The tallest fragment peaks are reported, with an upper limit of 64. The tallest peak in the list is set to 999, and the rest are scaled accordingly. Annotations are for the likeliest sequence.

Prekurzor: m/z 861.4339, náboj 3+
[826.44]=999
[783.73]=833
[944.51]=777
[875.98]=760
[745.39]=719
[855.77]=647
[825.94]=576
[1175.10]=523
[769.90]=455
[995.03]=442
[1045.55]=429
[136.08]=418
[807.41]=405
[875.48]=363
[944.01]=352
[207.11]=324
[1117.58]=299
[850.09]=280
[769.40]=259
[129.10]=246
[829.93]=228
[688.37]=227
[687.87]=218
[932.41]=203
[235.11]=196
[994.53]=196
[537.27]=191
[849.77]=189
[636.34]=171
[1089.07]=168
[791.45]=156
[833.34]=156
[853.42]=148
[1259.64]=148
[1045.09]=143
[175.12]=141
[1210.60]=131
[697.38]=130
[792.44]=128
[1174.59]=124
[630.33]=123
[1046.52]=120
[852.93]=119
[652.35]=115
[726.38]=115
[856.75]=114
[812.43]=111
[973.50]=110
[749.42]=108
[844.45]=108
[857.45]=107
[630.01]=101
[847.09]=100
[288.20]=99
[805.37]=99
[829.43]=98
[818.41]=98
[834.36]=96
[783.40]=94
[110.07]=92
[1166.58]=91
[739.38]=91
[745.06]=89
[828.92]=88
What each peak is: H immonium at 110.07 | Y immonium at 136.08 | y1 at 175.12 | a2 at 207.11 | b2 at 235.11 | y12^2+ at 652.35 | y13^2+ at 687.87 | y13^2+ isotope at 688.37 | y21^3+ at 745.06 | y14^2+ at 769.40 | y14^2+ isotope at 769.90 | y22^3+ at 783.40 | y7 at 791.45 | y15^2+ at 825.94 | y15^2+ isotope at 826.44 | b8 at 833.34 | precursor-NH3^3+ at 855.77 | y16^2+ at 875.48 | y16^2+ isotope at 875.98 | b9 at 932.41 | y17^2+ at 944.01 | y17^2+ isotope at 944.51 | y18^2+ at 994.53 | y18^2+ isotope at 995.03 | y22^2+ at 1174.59
Ranked matches:
#1 YADGSTTHVLYAGQNGRPYVSLGR 0.90
Mods: none | Mass error: +4.8 ppm | Intensity explained: 52% | Measured neutral mass: 2581.280 Da | Order taken from the database: Y1-A2, G4-T6, G13-R17, P18-G23

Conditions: Organisms in this study: Nitratidesulfovibrio vulgaris str. Hildenborough and Methanococcus maripaludis S2. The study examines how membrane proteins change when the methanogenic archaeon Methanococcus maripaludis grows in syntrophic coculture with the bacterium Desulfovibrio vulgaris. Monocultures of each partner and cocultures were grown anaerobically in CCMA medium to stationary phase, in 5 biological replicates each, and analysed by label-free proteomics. Sample details: material: whole cells; medium: CCMA medium, anaerobic, 37 °C; time: stationary phase. The digesting enzyme was trypsin. MS2 spectra: HCD, acquired on Orbitrap Exploris 480.